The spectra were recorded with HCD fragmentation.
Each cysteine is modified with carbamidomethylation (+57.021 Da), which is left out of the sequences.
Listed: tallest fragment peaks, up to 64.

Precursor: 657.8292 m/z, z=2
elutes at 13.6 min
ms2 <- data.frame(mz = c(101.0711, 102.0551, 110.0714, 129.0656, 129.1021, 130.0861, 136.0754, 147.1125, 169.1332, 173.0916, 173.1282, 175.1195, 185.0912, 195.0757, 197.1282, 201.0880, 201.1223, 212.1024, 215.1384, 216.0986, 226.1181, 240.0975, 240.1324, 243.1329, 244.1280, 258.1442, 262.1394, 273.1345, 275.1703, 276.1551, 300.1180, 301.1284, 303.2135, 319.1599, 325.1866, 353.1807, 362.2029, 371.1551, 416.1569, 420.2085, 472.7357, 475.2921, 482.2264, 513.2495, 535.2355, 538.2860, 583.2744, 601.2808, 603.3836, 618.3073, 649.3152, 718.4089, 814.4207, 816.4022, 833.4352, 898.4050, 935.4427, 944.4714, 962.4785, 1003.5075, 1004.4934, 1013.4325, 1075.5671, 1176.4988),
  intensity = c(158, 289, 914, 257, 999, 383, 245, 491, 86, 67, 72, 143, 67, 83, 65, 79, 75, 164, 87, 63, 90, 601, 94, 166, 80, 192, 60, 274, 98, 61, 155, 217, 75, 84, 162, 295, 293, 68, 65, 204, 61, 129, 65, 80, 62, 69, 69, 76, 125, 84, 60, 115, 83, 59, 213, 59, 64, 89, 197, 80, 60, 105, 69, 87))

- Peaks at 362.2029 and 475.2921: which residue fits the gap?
  The match is leucine or isoleucine (L/I): gap 113.0892, residue mass 113.0841.

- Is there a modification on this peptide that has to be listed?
  Yes, namely cyclisation to pyroglutamate on the N-terminus.

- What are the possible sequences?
  [Gln->pyro-Glu]-QQLEDDKLSQK, 99%

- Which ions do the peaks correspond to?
  * 129.1021 = y1-H2O
* 240.0975 = b2
* 147.1125 = y1
* 130.0861 = y1-NH3
* 353.1807 = b3
* 362.2029 = y3
* 102.0551 = immonium E
* 833.4352 = y7
* 962.4785 = y8
* 258.1442 = y2-NH3
* 212.1024 = a2
* 325.1866 = a3
* 101.0711 = immonium Q
* 475.2921 = y4
* 603.3836 = y5
* 718.4089 = y6
* 275.1703 = y2
* 944.4714 = y8-H2O
* 538.2860 = y9(2+)
* 1075.5671 = y9
* 482.2264 = b4
* 935.4427 = b8-H2O
* 472.7357 = y8-H2O(2+)
* 649.3152 = p-NH3(2+)
* 816.4022 = y7-NH3

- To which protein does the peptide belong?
  Band 4.1-like protein 3 (EPB41L3, Q9Y2J2), residues 80 to 90.

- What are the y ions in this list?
  y1, y2, y3, y4, y5, y6, y7, y8 and y9.

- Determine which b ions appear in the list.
  b2, b3 and b4.

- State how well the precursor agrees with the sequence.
  Theoretical m/z = 657.8304, thus error = -1.9 ppm.